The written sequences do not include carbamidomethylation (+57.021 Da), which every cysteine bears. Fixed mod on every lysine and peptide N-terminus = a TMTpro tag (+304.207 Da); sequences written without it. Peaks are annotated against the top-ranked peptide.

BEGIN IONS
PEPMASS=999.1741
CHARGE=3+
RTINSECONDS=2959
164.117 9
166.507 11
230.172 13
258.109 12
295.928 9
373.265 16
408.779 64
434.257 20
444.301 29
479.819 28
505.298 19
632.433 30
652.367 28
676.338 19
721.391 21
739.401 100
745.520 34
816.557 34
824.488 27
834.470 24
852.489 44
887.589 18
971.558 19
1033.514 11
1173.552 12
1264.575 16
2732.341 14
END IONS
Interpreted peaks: 676.34 [y8]; 1033.51 [y13]; 1264.58 [y16 +GSS]; 632.43 [b3 +TLL]; 745.52 [b4 +L]; 816.56 [b5 +A]; 887.59 [b6 +A]; 1173.55 [y28-H2O++]; 258.11 [int AEG]
Proposed peptide: TLLLAAAEGAAVGCEGSSGGSGVGGVSGGSR (about even, 60%)
Observed mass: 2994.500 Da

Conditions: Species of origin: Mus musculus. The protease used was trypsin. The spectra were recorded on Orbitrap Fusion Lumos.